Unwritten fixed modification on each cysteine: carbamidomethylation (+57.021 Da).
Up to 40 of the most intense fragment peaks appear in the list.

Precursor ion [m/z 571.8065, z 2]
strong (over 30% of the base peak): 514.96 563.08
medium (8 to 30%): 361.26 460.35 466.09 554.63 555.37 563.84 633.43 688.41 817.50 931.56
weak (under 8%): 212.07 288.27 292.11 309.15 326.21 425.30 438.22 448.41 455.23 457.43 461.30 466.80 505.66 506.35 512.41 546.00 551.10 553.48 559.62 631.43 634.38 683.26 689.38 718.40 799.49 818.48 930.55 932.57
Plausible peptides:
1) NPNELDVTIK: secure, 99%
Modified residues: none; Bond coverage: 7 of 9; Protein match: S1 motif domain-containing protein (CHLRE_09g403182v5, A0A2K3DF59); Location: 1492-1501; Species: Chlamydomonas reinhardtii; Precursor neutral mass: 1141.598 Da; Order not shown by the fragments: T8-K10
Peak assignments:
mz,ion
361.26,y3
460.35,y4
288.27,y5++
688.41,y6
817.50,y7
931.56,y8
466.09,y8++
514.96,y9++
212.07,b2
326.21,b3
455.23,b4
683.26,b6
799.49,y7-H2O
309.15,b3-NH3
438.22,b4-NH3
563.08,parent-H2O++
461.30,y4 isotope
689.38,y6 isotope
818.48,y7 isotope
932.57,y8 isotope

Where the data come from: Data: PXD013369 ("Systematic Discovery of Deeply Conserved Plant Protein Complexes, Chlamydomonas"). The sample analysed here came from Chlamydomonas reinhardtii. Native lysis (liquid N2 grinding, freeze-thaw, NP40 buffer, sonication) or CelLytic PN nuclear extraction; SEC (BioSep-SEC-s4000) or mixed-bed ion exchange (PolyWAX-PolyWAX-PolyCAT); trypsin digestion (SP3 or in solution); C18 desalting; 75 min topspeed CID LC-MS/MS on Orbitrap Fusion or Fusion Lumos. Sample details: run type: fraction series; strain: UTEX 2337 (cell wall-less); material: whole cells; extract: nuclear extract (CelLytic PN kit); method: size exclusion fractionation (BioSep-SEC-s4000), Orbitrap Fusion; fraction: 27. Peptides were generated by digestion with trypsin. Low-resolution MS/MS; allow 0.5 m/z on fragment masses.